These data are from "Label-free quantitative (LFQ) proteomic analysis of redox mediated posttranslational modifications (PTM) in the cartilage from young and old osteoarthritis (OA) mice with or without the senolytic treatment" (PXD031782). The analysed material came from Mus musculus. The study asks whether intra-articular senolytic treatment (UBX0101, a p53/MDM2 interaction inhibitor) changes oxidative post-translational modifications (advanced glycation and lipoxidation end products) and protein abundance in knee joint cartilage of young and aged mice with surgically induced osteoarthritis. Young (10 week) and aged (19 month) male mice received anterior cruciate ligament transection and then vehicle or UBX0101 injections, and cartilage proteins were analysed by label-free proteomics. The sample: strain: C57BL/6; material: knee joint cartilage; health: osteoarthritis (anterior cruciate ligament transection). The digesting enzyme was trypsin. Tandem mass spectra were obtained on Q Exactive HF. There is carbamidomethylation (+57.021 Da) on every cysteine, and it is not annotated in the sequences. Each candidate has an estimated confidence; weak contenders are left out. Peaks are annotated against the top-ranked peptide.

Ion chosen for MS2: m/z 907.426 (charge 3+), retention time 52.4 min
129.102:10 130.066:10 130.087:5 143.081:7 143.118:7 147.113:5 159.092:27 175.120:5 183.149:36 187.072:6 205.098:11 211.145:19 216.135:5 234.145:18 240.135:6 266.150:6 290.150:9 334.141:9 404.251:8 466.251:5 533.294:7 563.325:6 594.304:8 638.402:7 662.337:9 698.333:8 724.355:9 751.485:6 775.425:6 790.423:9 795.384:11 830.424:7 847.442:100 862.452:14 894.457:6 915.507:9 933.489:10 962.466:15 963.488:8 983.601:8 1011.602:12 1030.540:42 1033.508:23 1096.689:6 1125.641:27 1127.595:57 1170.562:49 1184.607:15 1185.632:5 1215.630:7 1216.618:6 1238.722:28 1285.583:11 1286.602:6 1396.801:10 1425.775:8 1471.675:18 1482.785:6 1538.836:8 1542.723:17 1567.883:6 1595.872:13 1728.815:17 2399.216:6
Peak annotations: y1 at 175.120, y4 at 594.304, y6 at 790.423, y7 at 847.442, y8 at 962.466, y9 at 1033.508, y10 at 1170.562, y11 at 1285.583, y12 at 1471.675, y13 at 1542.723, y15 at 1728.815, b1 at 143.081, b2 at 290.150, y7-NH3 at 830.424, FGE internal at 334.141, Imm-W at 159.092
Best hit: (carb)-VFGETTNSLSVAWDHADGPVQQYR (prob. 0.85) / anything else (prob. 0.15)
Mods: carbamylation on the N-terminus
Elemental formula: C119H174N34O40
Share of listed intensity explained: 38%
Bond coverage: 13 of 23
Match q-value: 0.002
Species: Mus musculus
Measured neutral mass: 2719.256 Da